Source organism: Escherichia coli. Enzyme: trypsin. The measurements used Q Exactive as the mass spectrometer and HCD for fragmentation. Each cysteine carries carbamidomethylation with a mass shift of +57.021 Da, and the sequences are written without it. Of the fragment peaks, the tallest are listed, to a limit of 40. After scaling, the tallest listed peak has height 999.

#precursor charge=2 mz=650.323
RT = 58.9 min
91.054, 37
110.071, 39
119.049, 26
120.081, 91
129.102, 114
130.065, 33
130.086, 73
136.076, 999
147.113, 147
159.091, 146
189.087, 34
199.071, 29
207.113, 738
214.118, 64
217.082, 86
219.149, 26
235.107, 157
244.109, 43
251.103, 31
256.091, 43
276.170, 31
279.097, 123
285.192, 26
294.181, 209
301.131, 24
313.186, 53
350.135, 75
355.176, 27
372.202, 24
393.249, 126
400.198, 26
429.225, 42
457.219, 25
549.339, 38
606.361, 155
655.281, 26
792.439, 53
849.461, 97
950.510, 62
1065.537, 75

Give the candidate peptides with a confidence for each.
* AYDTGWGGVVFK	99%

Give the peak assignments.
imm F (120.081) | y1-H2O+ (129.102) | y1-NH3+ (130.086) | imm Y (136.076) | y1+ (147.113) | imm W (159.091) | int DT-CO (189.087) | int DT-H2O (199.071) | a2+ (207.113) | int GGV (214.118) | int DT (217.082) | b2+ (235.107) | int GW (244.109) | int YD-CO (251.103) | y2-H2O+ (276.170) | int YD (279.097) | y2+ (294.181) | int GWG (301.131) | int GGVV (313.186) | b3+ (350.135) | y3+ (393.249) | int WGGV (400.198) | y5+ (549.339) | y6+ (606.361) | y7+ (792.439) | y8+ (849.461) | y9+ (950.510) | y10+ (1065.537)

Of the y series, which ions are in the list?
y1, y2, y3, y5, y6, y7, y8, y9 and y10.

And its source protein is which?
NAD-dependent dihydropyrimidine dehydrogenase subunit PreA (preA, Q8X643), residues 36 to 47.

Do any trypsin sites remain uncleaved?
There are none.

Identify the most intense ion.
The peak at m/z 136.076 is the ion imm Y, which here means the immonium ion of tyrosine.